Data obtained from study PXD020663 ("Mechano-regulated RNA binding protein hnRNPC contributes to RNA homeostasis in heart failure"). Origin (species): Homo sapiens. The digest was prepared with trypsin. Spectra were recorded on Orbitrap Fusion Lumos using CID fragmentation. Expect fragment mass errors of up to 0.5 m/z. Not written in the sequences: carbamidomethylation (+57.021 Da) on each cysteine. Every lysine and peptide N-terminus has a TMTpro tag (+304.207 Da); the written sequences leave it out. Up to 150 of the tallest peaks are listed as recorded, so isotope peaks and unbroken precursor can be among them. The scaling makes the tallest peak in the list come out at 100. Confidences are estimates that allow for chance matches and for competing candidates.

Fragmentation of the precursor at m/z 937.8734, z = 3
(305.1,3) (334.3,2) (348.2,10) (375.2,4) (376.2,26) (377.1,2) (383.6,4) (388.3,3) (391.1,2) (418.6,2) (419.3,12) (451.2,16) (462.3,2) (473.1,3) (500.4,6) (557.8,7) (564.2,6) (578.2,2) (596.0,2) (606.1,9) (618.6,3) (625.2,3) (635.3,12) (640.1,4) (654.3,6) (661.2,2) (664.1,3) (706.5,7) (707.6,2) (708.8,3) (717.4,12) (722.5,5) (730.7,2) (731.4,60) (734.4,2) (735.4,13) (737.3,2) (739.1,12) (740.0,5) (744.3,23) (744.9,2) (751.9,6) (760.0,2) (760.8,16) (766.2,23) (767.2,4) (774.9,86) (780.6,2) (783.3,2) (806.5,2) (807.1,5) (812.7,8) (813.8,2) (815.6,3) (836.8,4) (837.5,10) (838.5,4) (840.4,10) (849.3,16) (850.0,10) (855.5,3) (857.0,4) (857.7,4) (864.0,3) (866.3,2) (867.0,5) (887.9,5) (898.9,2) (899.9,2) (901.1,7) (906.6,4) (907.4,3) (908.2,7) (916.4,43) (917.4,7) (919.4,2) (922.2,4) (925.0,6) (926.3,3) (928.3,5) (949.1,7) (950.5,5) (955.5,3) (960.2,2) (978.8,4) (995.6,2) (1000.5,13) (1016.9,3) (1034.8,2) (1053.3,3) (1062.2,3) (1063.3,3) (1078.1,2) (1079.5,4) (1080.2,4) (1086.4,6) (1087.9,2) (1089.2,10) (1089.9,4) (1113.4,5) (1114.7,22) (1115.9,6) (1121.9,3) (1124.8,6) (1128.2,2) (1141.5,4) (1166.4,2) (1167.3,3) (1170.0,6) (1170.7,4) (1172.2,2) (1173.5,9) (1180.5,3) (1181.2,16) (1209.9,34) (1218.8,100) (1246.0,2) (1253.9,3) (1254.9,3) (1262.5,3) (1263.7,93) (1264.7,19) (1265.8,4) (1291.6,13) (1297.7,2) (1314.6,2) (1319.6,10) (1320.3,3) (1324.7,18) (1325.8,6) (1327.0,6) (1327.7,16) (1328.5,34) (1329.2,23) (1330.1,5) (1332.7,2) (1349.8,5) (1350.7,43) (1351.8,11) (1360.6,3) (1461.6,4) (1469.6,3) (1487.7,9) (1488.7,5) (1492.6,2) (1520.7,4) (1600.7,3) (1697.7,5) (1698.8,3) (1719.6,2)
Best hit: APPPVAYNPIHSPSYPLAALK
Reliability: 0.99
Mods: only the fixed ones | Formula: C121[13C]14H209N27[15N]4O33 | Error: +0.1 ppm | Protein: Synaptopodin-2 (SYNPO2, Q9UMS6) | Protein's organism: Homo sapiens | Precursor neutral mass: 2810.598 Da | Stretches of unproven order: P2-A6, P9-I10, P13-Y15, P16-L17
Annotation:
m/z 348.2: a1
m/z 376.2: b1
m/z 377.1: b1 M+1
m/z 419.3: b6^2+
m/z 451.2: y1
m/z 564.2: y2
m/z 635.3: y3
m/z 706.5: y4
m/z 707.6: y4 M+1
m/z 731.4: b11^2+
m/z 735.4: y11-18^2+
m/z 744.3: y11^2+
m/z 774.9: b12^2+
m/z 812.7: y20^3+
m/z 837.5: b6
m/z 838.5: b6 M+1
m/z 840.4: y13-18^2+
m/z 849.3: y13^2+
m/z 906.6: y14^2+
m/z 916.4: y6
m/z 917.4: y6 M+1
m/z 1000.5: b7
m/z 1089.2: b18^2+
m/z 1181.2: b20^2+
m/z 1218.8: y20^2+
m/z 1263.7: y9
m/z 1264.7: y9 M+1
m/z 1324.7: b10
m/z 1325.8: b10 M+1
m/z 1350.7: y10
m/z 1351.8: y10 M+1
m/z 1487.7: y11
m/z 1488.7: y11 M+1